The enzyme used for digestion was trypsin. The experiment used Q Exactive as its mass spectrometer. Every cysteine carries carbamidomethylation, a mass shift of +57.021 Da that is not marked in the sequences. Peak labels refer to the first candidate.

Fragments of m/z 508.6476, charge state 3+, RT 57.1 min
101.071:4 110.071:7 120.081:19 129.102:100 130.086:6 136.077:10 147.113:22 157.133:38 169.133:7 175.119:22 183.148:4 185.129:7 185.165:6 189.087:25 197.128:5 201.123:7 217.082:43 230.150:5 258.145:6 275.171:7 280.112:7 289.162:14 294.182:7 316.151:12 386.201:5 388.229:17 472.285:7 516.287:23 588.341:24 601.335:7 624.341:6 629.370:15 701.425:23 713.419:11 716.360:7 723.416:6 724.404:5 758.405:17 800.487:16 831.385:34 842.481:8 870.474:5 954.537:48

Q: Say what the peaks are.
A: 101.071 is immonium Q, 175.119 is y1, 289.162 is y3, 388.229 is y4, 516.287 is y5, 629.370 is y6, 954.537 is y9

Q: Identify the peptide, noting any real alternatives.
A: KVLTKPVEIQVGGR, 0.99

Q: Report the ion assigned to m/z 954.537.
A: The ion y9 accounts for m/z 954.537: the last 9 residues (PVEIQVGGR), charge 1+.